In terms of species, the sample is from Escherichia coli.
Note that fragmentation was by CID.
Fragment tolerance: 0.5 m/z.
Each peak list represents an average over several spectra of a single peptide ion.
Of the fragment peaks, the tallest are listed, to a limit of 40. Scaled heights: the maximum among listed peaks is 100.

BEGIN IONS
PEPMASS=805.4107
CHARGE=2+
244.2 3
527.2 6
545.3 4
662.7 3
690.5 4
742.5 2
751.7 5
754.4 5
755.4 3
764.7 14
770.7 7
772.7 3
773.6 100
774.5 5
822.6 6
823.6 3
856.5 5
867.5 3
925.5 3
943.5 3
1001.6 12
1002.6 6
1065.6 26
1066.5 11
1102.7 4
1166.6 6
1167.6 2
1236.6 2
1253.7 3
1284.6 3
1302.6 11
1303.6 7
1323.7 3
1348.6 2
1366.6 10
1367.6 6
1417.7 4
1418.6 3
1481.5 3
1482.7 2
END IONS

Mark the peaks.
244.2: y2+
754.4: y6+
867.5: y7+
1065.6: y9+
1166.6: y10+
545.3: b5+
856.5: b8+
943.5: b9+
1253.7: b11+
1366.6: b12+
527.2: b5-H2O+
925.5: b9-H2O+
1236.6: b11-NH3+
1348.6: b12-H2O+
755.4: y6+ isotope
1066.5: y9+ isotope
1167.6: y10+ isotope
1367.6: b12+ isotope

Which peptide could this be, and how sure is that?
KGEETPTLSYM[+15.9949]LPK (prob. 0.99)

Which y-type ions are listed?
y2, y6, y7, y9 and y10.

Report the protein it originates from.
Ribonuclease E (rne, P21513), residues 491 to 504.